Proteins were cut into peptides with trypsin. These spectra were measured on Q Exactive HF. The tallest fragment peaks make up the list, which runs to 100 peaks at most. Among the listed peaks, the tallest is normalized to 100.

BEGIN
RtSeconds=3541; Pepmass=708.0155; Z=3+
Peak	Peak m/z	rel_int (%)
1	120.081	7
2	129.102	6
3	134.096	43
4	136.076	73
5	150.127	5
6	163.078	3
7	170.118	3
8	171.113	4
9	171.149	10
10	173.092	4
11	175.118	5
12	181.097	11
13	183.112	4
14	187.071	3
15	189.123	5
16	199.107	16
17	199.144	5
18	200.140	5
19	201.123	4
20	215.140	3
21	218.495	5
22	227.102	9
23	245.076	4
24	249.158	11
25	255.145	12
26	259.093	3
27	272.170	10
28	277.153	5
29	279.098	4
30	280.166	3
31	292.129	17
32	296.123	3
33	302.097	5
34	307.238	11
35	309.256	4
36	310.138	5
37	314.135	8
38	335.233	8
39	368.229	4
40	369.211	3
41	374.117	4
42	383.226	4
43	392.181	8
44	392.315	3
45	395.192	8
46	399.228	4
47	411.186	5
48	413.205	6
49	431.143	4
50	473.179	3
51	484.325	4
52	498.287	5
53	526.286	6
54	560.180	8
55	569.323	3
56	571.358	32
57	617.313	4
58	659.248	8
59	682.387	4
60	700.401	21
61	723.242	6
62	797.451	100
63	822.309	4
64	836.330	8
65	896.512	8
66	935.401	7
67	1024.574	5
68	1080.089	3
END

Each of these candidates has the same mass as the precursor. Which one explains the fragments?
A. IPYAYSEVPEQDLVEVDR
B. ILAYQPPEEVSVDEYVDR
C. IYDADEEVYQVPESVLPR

C, that is, IYDADEEVYQVPESVLPR.

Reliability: 0.99
Labelled peaks: immonium Y = 136.076, y1 = 175.118, internal-DA = 187.071, internal-PE-CO = 199.107, internal-PE = 227.102, internal-DE = 245.076, a2 = 249.158, y2-NH3 = 255.145, internal-EE = 259.093, y2 = 272.170, b2 = 277.153, internal-YD = 279.098, internal-YQ = 292.129, internal-PES-H2O = 296.123, internal-DAD = 302.097, internal-PES = 314.135, y3-NH3 = 368.229, internal-DEE = 374.117, b3 = 392.181, y7(2+) = 399.228, internal-VPES = 413.205, internal-DADE = 431.143, y4 = 484.325, internal-PESVL = 526.286, y5 = 571.358, y6-H2O = 682.387, y6 = 700.401, y7 = 797.451, b7 = 836.330, y8 = 896.512, b8 = 935.401, y9 = 1024.574